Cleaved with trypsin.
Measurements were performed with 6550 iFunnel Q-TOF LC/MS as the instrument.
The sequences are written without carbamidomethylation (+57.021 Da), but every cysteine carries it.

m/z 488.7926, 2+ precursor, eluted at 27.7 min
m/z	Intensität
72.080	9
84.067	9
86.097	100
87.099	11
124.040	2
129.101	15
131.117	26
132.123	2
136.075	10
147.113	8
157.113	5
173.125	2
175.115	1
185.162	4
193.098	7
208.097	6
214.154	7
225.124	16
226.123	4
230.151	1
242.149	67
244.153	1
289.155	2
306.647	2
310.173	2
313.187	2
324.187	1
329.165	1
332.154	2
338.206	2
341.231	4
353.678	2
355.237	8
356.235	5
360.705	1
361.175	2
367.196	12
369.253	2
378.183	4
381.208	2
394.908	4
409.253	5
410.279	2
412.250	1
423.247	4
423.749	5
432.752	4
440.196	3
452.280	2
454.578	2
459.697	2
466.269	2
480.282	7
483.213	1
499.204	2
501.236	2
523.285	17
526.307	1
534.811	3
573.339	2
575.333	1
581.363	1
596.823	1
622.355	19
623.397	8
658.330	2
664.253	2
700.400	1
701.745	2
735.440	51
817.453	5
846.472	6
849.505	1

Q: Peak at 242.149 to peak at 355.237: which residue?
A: Peak-to-peak difference 113.088; matches leucine or isoleucine (L/I), residue mass 113.084.

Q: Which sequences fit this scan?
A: LQLVGVGYK (secure, 99%)

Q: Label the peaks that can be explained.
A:
72.080 → V immonium
86.097 → L/I immonium
87.099 → L/I immonium+i
129.101 → y1-18
136.075 → Y immonium
147.113 → y1
214.154 → a2
225.124 → b2-17
242.149 → b2
310.173 → y2
313.187 → int VGVG
338.206 → b3-17
355.237 → b3
367.196 → y3
466.269 → y4
480.282 → prec-17^2
523.285 → y5
622.355 → y6
735.440 → y7
846.472 → y8-17

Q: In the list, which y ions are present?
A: y1, y2, y3, y4, y5, y6 and y7.

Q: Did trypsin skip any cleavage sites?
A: None were missed.

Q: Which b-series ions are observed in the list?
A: b2 and b3.

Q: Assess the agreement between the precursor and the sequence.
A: Theory gives m/z 488.7949; the error is then -4.8 ppm.